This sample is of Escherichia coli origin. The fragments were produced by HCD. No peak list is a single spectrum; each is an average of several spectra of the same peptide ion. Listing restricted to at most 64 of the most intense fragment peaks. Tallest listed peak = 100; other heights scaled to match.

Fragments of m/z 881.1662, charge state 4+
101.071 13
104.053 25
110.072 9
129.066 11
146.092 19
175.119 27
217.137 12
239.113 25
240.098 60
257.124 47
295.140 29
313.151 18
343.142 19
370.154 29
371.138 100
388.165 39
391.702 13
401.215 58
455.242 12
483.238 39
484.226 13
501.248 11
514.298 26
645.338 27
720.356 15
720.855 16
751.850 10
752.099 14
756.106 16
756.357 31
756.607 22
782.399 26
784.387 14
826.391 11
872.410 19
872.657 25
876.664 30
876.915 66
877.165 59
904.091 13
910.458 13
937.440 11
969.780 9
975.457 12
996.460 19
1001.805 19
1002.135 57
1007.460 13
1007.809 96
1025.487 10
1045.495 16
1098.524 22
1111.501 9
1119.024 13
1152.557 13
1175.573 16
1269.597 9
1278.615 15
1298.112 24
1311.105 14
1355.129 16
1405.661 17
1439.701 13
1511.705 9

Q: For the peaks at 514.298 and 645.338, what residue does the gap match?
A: Subtraction gives 131.040, which matches the residue mass of methionine (M) (131.040).

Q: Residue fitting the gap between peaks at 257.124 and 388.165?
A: Observed 131.041, residue mass 131.040, matched to methionine (M).

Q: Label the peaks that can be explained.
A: y1 at 175.12, y3 at 401.22, y4 at 514.30, y5 at 645.34, y6 at 782.40, y6++ at 391.70, y7 at 910.46, y9 at 1152.56, y12 at 1439.70, y12++ at 720.36, y14++ at 826.39, y19++ at 1119.02, y20++ at 1175.57, y22++ at 1269.60, y23++ at 1298.11, y24++ at 1355.13, y25++ at 1405.66, y25+++ at 937.44, y26+++ at 975.46, y27+++ at 1007.81, y28+++ at 1045.50, y28++++ at 784.39, b2 at 257.12, b3 at 388.17, b4 at 501.25, b2-H2O at 239.11, b2-NH3 at 240.10, b3-H2O at 370.15, b3-NH3 at 371.14, b4-H2O at 483.24, b4-NH3 at 484.23, a1 at 101.07, precursor-H2O++++ at 876.66, precursor-NH3++++ at 876.92, int. PNT-H2O at 295.14, int. PNT at 313.15, immonium M at 104.05, immonium H at 110.07, y12++ isotope at 720.86, precursor-NH3++++ isotope at 877.17

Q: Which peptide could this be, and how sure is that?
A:
* QQMLPNTNGGMLNSNRNPDSSLNQQHMLPER (confidence 0.99)